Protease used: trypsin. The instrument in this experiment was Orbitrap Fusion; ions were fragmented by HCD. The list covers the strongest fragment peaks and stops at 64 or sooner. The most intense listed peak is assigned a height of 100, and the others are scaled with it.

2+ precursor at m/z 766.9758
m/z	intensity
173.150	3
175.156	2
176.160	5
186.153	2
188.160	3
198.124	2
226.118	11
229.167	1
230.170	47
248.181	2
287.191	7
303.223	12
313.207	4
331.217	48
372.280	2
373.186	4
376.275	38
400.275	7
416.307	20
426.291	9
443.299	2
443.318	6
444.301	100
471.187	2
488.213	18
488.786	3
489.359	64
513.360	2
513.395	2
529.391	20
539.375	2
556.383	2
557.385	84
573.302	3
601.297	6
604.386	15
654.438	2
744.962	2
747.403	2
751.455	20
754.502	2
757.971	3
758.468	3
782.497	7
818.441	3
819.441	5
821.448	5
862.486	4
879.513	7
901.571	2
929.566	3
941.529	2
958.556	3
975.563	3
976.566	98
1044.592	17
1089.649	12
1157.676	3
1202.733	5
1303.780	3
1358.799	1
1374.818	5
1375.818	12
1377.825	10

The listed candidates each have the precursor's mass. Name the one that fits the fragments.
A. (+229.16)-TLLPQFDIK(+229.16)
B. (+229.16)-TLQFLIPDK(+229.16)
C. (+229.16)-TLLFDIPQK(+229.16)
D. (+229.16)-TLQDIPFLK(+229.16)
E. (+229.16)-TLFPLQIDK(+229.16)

(+229.16)-TLLPQFDIK(+229.16), option A. How many b and y ions does each candidate match? 17 for A, 6 for B, 9 for C, 8 for D and 8 for E.

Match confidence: 0.99
Assignments: 376.275 y1, 489.359 y2, 604.386 y3, 751.455 y4, 879.513 y5, 976.566 y6, 488.786 y6++, 1089.649 y7, 1202.733 y8, 331.217 b1, 444.301 b2, 557.385 b3, 654.438 b4, 782.497 b5, 929.566 b6, 1044.592 b7, 1157.676 b8, 862.486 y5-NH3, 958.556 y6-H2O, 426.291 b2-H2O, 539.375 b3-H2O, 303.223 a1, 416.307 a2, 529.391 a3, 754.502 a5, 901.571 a6, 757.971 p-H2O++, 758.468 p-NH3++, 198.124 internal-PQ-CO, 226.118 internal-PQ, 373.186 internal-PQF, 488.213 internal-PQFD, 601.297 internal-PQFDI, 230.170 tag ion